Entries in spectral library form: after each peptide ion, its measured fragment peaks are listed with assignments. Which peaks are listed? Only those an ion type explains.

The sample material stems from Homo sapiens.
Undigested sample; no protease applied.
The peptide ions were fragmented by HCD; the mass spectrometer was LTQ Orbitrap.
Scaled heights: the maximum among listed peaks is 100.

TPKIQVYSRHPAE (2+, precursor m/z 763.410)
1086.5281 Th, 100 (y9)
1199.6121 Th, 60 (y10)
859.4023 Th, 56 (y7)
958.4706 Th, 49 (y8)
316.1487 Th, 45 (y3)
327.2012 Th, 45 (b3)
440.2849 Th, 38 (b4)
226.1540 Th, 34 (internal-PK)
664.3578 Th, 32 (y11++)
712.8832 Th, 29 (y12++)
1210.6637 Th, 27 (b10)
171.1121 Th, 24 (a2)
696.3407 Th, 20 (y6)
1327.7074 Th, 18 (y11)
1069.5038 Th, 18 (y9-NH3)
199.1070 Th, 17 (b2)
754.8992 Th, 17 (prec-NH3++)
169.0965 Th, 14 (internal-PA)
309.1908 Th, 13 (b3-H2O)
568.3431 Th, 12 (b5)
667.4131 Th, 11 (b6)
1073.6056 Th, 11 (b9)
690.3829 Th, 11 (b12++ isotope)
754.4044 Th, 11 (prec-H2O++)
689.8798 Th, 10 (b12++)
605.8354 Th, 9 (b10++)
422.2742 Th, 9 (b4-H2O)
453.2068 Th, 9 (y4)
435.1967 Th, 8 (y4-H2O)
609.3066 Th, 7 (y5)
1068.5173 Th, 6 (y9-H2O)
141.1016 Th, 6 (internal-PA-CO)
110.0710 Th, 6 (H immonium)
242.1849 Th, 5 (internal-KI)
654.3624 Th, 5 (b11++)
655.8448 Th, 5 (y11-NH3++)
339.2373 Th, 5 (internal-PKI)
412.2900 Th, 5 (a4)
1182.6693 Th, 4 (a10)
600.3080 Th, 4 (y10++)
219.0966 Th, 4 (y2)
Confidence in the match: confident